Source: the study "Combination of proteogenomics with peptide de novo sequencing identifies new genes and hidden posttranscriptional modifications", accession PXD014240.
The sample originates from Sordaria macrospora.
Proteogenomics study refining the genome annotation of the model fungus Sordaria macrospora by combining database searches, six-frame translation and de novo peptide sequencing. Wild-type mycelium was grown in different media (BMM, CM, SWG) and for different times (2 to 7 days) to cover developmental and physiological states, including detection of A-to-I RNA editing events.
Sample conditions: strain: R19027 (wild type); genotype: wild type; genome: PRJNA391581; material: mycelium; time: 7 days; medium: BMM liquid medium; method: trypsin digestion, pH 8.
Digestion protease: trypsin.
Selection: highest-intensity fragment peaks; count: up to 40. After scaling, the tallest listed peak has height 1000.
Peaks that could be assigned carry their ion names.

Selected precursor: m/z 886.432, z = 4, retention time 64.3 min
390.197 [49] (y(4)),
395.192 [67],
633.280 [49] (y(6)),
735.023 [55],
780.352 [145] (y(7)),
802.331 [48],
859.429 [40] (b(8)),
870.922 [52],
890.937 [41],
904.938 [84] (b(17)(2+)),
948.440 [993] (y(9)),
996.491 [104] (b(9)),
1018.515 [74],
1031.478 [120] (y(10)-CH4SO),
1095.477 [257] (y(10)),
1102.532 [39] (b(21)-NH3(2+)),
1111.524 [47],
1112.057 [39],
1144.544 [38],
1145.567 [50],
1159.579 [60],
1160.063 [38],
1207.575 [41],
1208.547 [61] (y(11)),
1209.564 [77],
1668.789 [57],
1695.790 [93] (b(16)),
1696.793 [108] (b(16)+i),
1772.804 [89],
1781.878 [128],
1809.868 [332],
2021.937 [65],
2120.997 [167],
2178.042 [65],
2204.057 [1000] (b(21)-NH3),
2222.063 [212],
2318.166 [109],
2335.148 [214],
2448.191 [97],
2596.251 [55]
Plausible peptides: {"KGDVLMTNHPSYGGTHLPDVTLIM[+15.9949]PAFNEAGDK with an M+1 precursor": "35%"}